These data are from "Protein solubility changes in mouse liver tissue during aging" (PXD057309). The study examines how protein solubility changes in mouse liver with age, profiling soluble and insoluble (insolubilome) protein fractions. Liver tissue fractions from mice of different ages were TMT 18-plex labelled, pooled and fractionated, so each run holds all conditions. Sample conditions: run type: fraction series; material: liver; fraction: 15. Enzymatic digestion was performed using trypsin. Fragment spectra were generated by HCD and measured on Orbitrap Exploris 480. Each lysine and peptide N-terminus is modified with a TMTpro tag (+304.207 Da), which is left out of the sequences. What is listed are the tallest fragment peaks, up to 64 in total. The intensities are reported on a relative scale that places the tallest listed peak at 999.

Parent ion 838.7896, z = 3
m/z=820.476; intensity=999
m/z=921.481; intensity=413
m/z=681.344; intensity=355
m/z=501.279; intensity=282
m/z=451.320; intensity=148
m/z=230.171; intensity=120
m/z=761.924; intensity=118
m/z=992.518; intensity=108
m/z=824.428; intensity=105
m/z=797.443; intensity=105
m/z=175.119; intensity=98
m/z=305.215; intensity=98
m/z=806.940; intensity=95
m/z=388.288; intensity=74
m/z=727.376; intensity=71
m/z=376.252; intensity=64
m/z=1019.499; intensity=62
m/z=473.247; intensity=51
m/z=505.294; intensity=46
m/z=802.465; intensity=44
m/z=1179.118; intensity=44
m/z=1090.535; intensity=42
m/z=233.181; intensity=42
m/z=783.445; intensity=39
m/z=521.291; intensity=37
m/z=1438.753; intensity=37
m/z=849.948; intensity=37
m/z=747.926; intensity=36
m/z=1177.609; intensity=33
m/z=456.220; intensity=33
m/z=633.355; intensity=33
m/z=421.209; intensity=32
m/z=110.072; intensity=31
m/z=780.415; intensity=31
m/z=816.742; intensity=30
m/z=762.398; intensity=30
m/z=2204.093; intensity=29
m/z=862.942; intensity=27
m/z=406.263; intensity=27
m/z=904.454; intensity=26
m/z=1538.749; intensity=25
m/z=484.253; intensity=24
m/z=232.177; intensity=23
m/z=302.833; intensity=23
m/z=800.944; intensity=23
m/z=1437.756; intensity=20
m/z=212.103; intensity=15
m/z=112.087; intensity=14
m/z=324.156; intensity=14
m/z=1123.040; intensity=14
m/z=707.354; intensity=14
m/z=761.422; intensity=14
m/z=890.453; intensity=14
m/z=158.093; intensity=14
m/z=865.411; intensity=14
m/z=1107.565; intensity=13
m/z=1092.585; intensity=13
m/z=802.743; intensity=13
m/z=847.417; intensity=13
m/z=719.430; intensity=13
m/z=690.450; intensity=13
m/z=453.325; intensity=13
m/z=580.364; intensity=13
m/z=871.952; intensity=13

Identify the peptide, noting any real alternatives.
#1 AEQEQEAKAPPPEPGATR (99%)

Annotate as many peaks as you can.
112.087 = R-NH3 immonium, 158.093 = y1-NH3, 175.119 = y1, 305.215 = tag ion, 324.156 = internal PPE, 376.252 = b1, 421.209 = internal PPPE, 484.253 = y5-NH3, 501.279 = y5, 505.294 = b2, 633.355 = b3, 727.376 = y7, 761.924 = b8 2+, 762.398 = b4, 797.443 = b9 2+, 824.428 = y8, 890.453 = b5, 904.454 = y9-NH3, 921.481 = y9, 992.518 = y10, 1019.499 = b6, 1090.535 = b7